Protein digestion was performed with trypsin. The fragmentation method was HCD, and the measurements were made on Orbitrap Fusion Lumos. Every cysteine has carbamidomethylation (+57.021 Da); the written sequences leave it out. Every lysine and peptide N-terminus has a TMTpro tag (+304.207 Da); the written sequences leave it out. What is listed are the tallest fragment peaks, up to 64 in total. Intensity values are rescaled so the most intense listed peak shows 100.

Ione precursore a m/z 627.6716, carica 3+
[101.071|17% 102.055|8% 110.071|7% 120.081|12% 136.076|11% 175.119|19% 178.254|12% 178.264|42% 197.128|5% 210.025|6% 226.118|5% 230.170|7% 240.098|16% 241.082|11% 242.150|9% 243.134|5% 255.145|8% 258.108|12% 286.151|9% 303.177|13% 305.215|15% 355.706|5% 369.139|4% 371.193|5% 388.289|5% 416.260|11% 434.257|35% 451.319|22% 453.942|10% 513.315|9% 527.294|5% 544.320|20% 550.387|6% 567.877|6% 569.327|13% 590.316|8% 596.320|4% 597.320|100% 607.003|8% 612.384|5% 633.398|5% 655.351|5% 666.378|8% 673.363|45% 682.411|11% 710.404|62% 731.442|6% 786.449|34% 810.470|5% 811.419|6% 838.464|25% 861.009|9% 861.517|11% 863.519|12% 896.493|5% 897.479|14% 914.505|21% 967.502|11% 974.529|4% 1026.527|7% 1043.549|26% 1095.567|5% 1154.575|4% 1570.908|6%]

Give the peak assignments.
101.071  imm. Q
102.055  imm. E
136.076  imm. Y
175.119  y1
240.098  int. QE-H2O
242.150  int. LQ
243.134  int. LE
258.108  int. QE
286.151  y2-NH3
303.177  y2
305.215  whole tag
371.193  int. LQE
416.260  y3
434.257  b1
527.294  y4-NH3
544.320  y4
569.327  a2
597.320  b2
655.351  y5-H2O
673.363  y5
682.411  a3
710.404  b3
786.449  y6
810.470  a4
838.464  b4
896.493  y7-H2O
897.479  y7-NH3
914.505  y7
967.502  b5
1026.527  y8-NH3
1043.549  y8
1095.567  b6
1154.575  y9-NH3

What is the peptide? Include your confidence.
EYLQEQLEQLQR, 0.99

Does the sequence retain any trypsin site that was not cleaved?
No missed cleavages.

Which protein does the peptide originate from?
NF-kappa-B essential modulator (Ikbkg, O88522), residues 320 to 331.

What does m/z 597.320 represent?
m/z 597.320 is due to b2, that is, the first 2 residues (EY), charge 1+.

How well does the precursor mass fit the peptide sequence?
Error -1.8 ppm vs. calculated m/z 627.6728.